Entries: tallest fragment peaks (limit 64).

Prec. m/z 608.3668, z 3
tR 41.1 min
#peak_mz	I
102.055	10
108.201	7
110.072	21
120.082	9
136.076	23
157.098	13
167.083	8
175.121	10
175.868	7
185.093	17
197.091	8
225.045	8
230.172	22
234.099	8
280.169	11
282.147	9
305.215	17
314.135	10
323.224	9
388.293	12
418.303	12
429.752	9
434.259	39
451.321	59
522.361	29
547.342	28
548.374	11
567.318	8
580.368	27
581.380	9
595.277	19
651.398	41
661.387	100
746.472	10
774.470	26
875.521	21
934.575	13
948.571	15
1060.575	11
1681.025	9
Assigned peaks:
mz,ion
451.321,y1 +K(tmtpro)
580.368,y2 +E
651.398,y3 +A
948.571,y6 +PSL
434.259,b1 +(tmtpro)-E
547.342,b2 +I
661.387,b3 +N
774.470,b4 +I
875.521,b5 +T
746.472,y4-H2O
157.098,internal PS-CO
167.083,internal PS-H2O
185.093,internal PS
102.055,imm. E
305.215,tag ion
Sequence: (tmtpro)-EINITPSLAEK(tmtpro)
Chance of being right: 99%
PTMs: a TMTpro tag on the N-terminus and a TMTpro tag on K11
Error: +4.9 ppm
Bonds covered: 8 of 10
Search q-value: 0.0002
Organism: Mus musculus
Measured neutral mass: 1822.079 Da
Order not shown by the fragments: P6-L8

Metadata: The sample is from Mus musculus. Recorded for this sample: material: medial prefrontal cortex. The digest was prepared with trypsin. Spectrometer: Orbitrap Fusion Lumos.